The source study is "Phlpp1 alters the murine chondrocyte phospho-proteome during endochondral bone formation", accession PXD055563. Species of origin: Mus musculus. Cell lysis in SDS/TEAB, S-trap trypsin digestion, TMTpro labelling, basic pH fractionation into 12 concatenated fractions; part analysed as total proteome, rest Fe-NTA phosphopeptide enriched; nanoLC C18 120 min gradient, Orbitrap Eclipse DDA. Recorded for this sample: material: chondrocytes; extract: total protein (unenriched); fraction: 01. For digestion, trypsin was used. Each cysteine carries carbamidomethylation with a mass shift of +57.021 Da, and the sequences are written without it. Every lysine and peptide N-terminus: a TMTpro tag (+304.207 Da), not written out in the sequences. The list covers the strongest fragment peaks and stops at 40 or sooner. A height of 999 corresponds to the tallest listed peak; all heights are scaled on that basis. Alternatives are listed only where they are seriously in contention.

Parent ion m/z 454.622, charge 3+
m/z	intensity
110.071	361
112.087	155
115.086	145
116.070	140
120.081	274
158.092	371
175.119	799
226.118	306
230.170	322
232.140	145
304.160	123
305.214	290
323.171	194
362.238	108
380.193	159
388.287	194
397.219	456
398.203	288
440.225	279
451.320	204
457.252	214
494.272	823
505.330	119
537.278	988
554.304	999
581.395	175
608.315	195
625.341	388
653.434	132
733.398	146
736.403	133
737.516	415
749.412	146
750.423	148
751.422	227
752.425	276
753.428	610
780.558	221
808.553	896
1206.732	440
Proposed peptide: KAPPQGR
Estimated confidence: 99%
Modifications: only the fixed ones
Matched intensity: 54%
Cleavages seen: 5 of 6
Protein match: Vesicle-fusing ATPase (Nsf, P46460)
Residues: 632-638
Taxon: Mus musculus
Measured neutral mass: 1360.844 Da
Residues the ladder does not order: P4-Q5
Peak annotations:
110.071	361	?
112.087	155	Imm-R-NH3
115.086	145	?
116.070	140	?
120.081	274	?
158.092	371	y1-NH3
175.119	799	y1
226.118	306	internal-PQ
230.170	322	?
232.140	145	y2
304.160	123	?
305.214	290	tag ion
323.171	194	internal-PPQ
362.238	108	?
380.193	159	internal-PPQG
388.287	194	?
397.219	456	?
398.203	288	?
440.225	279	y4-NH3
451.320	204	?
457.252	214	y4
494.272	823	?
505.330	119	?
537.278	988	y5-NH3
554.304	999	y5
581.395	175	?
608.315	195	y6-NH3
625.341	388	y6
653.434	132	?
733.398	146	?
736.403	133	?
737.516	415	b1
749.412	146	?
750.423	148	?
751.422	227	?
752.425	276	?
753.428	610	?
780.558	221	a2
808.553	896	b2
1206.732	440	?